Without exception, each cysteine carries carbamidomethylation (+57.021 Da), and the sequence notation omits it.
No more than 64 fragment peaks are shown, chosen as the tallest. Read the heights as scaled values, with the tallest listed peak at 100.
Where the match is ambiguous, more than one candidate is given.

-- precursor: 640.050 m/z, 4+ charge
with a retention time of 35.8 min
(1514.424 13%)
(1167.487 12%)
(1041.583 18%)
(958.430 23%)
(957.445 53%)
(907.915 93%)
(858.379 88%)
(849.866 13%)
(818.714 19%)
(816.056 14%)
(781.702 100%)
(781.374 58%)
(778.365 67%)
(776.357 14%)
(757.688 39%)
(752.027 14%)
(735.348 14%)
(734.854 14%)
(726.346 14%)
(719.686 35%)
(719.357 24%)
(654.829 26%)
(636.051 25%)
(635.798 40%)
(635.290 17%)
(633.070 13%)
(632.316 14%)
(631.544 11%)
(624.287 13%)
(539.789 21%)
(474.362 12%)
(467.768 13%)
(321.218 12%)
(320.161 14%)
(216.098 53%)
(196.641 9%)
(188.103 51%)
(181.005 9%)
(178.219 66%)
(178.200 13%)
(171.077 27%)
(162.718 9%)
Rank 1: NTADNKVVCSCTEGYRLAENQK
Reliability: fairly confident
Modifications: only the fixed ones
Calculated mass: 2556.1697 Da
Share of listed intensity explained: 67%
Assignments:
188.103,a2
216.098,b2
539.789,y9++
635.798,parent-NH3++++
636.051,parent-NH3++++ iso1
654.829,y11++
719.357,y18+++
719.686,y18+++ iso1
726.346,b7-NH3
734.854,y12++
757.688,y19+++
778.365,y13++
781.374,y20+++
781.702,y20+++ iso1
849.866,y14-NH3++
858.379,y14++
907.915,y15++
957.445,y16++

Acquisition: Species sampled: Macaca mulatta. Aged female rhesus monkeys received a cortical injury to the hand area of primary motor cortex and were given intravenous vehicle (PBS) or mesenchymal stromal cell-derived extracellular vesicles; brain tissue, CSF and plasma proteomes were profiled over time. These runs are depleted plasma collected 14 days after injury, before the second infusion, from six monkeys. Recorded for this sample: material: depleted plasma; health: cortical injury of primary motor cortex; time: 14 days after injury (before second infusion). Protein cleavage by trypsin. Instrument and fragmentation method: Orbitrap Fusion Lumos, HCD.